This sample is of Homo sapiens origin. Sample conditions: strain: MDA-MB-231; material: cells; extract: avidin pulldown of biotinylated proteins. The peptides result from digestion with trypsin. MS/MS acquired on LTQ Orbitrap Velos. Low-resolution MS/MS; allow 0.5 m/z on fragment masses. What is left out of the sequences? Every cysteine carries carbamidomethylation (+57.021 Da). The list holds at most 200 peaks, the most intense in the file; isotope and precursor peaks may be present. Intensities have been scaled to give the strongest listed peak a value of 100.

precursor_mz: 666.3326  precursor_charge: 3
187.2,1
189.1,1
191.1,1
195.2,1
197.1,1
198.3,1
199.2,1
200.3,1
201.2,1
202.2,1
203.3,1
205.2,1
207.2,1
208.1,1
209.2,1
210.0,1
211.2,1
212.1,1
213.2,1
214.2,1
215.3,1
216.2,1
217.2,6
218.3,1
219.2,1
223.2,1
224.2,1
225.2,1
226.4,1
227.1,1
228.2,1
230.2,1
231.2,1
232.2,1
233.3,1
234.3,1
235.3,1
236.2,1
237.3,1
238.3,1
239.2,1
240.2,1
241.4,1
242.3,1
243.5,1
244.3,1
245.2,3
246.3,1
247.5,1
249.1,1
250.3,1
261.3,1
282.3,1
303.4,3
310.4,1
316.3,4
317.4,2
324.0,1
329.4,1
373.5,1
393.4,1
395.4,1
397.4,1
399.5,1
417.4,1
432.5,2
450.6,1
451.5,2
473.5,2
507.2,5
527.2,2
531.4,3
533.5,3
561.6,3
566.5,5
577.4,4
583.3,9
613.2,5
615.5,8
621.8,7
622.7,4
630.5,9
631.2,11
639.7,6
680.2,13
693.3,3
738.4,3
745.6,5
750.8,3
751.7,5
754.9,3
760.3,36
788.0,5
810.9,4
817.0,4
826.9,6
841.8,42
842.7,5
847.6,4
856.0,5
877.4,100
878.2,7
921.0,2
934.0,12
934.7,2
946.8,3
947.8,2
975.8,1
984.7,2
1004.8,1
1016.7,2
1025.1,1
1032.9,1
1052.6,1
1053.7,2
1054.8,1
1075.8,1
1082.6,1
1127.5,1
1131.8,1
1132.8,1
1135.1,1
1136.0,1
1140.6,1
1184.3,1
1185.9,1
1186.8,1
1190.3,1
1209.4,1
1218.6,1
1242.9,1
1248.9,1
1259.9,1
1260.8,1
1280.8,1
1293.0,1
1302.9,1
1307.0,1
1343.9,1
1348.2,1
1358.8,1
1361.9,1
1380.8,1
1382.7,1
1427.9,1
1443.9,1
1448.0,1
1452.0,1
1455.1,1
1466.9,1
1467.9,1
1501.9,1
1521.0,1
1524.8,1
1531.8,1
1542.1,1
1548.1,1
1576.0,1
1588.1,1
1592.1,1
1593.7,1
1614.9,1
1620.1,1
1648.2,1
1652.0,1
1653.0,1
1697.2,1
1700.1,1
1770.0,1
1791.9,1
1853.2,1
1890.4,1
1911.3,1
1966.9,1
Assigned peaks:
m/z 303.4: y(2)
m/z 531.4: y(4)
m/z 745.6: y(6)
m/z 566.5: y(10)²⁺
m/z 630.5: y(11)²⁺
m/z 680.2: y(12)²⁺
m/z 760.3: y(13)²⁺
m/z 507.2: y(13)³⁺
m/z 841.8: y(14)²⁺
m/z 561.6: y(14)³⁺
m/z 877.4: y(15)²⁺
m/z 934.0: y(16)²⁺
m/z 245.2: b(2)
m/z 316.3: b(3)
m/z 738.4: b(6)
m/z 577.4: b(10)²⁺
m/z 750.8: y(13)-H2O²⁺
m/z 217.2: a(2)
Likeliest peptide: MLAYCVQDATVVDVEKR (very strong)
Modified residues: only the fixed ones; Elemental formula: C85H141N23O28S2; Theoretical neutral mass: 1995.9758 Da; From protein: SH3 and PX domain-containing protein 2A (SH3PXD2A, Q5TCZ1); Protein's organism: Homo sapiens